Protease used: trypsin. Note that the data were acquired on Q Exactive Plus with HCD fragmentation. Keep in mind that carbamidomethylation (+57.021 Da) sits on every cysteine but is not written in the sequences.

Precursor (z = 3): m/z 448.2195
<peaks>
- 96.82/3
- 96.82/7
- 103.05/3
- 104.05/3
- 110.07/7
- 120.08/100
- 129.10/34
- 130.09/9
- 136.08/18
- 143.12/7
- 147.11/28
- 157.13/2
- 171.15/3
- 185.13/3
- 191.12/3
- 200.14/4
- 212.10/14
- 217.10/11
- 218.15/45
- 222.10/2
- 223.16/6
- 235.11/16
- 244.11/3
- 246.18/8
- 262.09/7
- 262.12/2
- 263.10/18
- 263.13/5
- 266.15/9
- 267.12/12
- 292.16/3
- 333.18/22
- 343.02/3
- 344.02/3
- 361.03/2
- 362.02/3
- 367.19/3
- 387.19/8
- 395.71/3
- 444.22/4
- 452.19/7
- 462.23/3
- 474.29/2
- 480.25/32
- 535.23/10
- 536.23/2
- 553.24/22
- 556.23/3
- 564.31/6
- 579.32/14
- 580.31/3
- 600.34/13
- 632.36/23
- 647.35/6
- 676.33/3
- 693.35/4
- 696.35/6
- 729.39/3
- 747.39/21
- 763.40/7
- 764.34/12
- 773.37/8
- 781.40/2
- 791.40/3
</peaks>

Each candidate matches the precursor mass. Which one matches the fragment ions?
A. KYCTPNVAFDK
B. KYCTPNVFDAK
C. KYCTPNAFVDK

KYCTPNVFDAK, option B. b and y ions with a match: 9 for A, 11 for B and 8 for C.

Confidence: firm
Fragment assignments: 120.08 -> imm(F) | 129.10 -> y(1)-H2O | 130.09 -> y(1)-NH3 | 136.08 -> imm(Y) | 147.11 -> y(1) | 200.14 -> y(2)-H2O | 212.10 -> PN internal | 218.15 -> y(2) | 235.11 -> FD-CO internal | 262.09 -> CT internal | 263.10 -> FD internal | 292.16 -> b(2) | 333.18 -> y(3) | 387.19 -> y(7)-NH3^2+ | 395.71 -> y(7)^2+ | 452.19 -> b(3) | 462.23 -> y(4)-H2O | 480.25 -> y(4) | 535.23 -> b(4)-H2O | 553.24 -> b(4) | 579.32 -> y(5) | 676.33 -> y(6)-NH3 | 693.35 -> y(6) | 764.34 -> b(6) | 773.37 -> y(7)-NH3